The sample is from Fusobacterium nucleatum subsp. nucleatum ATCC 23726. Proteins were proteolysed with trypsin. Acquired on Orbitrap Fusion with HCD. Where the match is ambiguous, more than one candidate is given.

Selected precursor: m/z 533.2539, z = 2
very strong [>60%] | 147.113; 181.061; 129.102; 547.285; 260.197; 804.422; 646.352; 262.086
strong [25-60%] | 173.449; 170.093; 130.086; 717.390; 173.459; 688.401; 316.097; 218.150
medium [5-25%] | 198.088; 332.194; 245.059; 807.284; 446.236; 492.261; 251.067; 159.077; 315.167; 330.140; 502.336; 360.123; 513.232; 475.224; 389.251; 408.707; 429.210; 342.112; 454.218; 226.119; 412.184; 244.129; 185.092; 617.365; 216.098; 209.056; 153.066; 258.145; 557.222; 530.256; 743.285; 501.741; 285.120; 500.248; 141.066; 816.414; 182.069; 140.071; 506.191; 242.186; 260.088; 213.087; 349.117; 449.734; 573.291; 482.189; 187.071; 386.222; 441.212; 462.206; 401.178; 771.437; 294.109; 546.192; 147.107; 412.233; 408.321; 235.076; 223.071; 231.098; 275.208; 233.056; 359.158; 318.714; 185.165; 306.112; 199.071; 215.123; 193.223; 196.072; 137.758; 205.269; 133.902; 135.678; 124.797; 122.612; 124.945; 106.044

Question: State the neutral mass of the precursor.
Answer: 1064.493 Da. Working: subtract the proton mass 1.00728 from the m/z, then multiply by 2.

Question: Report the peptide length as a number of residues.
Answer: Number of residues: 10.

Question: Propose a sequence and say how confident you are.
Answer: {"NM(ox)SAVTNNAK": "99%"}

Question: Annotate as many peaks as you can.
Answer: y1-H2O 129.102 | y1-NH3 130.086 | y1 147.113 | b2-CH4SO 198.088 | y2 218.150 | b2-NH3 245.059 | SAV internal 258.145 | b2 262.086 | b3-CH4SO 285.120 | M(ox)SA internal 306.112 | y3-NH3 315.167 | TNN internal 330.140 | y3 332.194 | b3 349.117 | TNNA internal 401.178 | y4-NH3 429.210 | y4 446.236 | y5-NH3 530.256 | y5 547.285 | y6 646.352 | y7 717.390 | y8 804.422

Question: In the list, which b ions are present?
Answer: b2 and b3.

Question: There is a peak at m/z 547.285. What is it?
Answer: m/z 547.285 = y5; the last 5 residues (TNNAK), charge 1+.

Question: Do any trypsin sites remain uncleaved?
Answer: It has none.

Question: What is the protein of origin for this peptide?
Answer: Lipoprotein (HMPREF0397_1348, D5RDR3), residues 51 to 60.